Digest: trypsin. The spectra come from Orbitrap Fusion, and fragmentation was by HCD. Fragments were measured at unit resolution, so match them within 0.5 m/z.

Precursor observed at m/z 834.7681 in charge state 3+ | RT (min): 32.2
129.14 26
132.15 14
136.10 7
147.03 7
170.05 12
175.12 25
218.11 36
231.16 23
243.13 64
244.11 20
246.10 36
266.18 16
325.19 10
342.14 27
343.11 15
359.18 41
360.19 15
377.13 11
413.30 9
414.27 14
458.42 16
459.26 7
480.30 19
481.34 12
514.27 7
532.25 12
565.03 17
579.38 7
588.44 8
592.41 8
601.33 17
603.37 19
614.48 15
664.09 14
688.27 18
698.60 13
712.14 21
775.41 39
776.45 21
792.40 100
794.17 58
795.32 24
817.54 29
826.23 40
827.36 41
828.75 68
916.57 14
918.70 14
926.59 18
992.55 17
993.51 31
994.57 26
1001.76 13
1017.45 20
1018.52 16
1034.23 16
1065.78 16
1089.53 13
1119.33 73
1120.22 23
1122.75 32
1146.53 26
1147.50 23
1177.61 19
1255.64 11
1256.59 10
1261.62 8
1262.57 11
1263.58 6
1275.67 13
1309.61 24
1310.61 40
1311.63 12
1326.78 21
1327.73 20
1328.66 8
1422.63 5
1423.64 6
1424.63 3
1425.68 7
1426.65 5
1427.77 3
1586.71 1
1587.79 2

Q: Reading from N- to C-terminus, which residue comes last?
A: R, that is, arginine.

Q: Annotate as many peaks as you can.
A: 175.12 y1 | 532.25 y4 | 603.37 y5 | 827.36 y7 | 926.59 y8 | 1089.53 y9 | 1275.67 y11 | 688.27 y12²⁺ | 1586.71 y14 | 794.17 y14²⁺ | 1034.23 y18²⁺ | 1119.33 y20²⁺ | 792.40 y21³⁺ | 266.18 b2 | 916.57 b8 | 565.03 b10²⁺ | 614.48 b11²⁺ | 1326.78 b12 | 664.09 b12²⁺ | 588.44 b16³⁺ | 413.30 y3-H2O | 514.27 y4-H2O | 698.60 b13-H2O²⁺ | 414.27 y7²⁺ or y3-NH3 | 828.75 prec-H2O³⁺ | 136.10 imm. Y | 1327.73 b12+i

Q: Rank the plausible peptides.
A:
  KHGITELHPDVVSYVSHATQQR, probability 99%

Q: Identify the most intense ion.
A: Ion y21³⁺ is the peak at m/z 792.40: the last 21 residues (HGITELHPDVVSYVSHATQQR), charge 3+.

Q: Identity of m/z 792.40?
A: m/z: 792.40 | Ion: y21³⁺ | Description: the last 21 residues (HGITELHPDVVSYVSHATQQR), charge 3+

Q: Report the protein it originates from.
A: TATA-box binding protein associated factor 4 (Taf4, E9QAP7), residues 845 to 866.

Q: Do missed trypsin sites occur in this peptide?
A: 1 missed: after K1.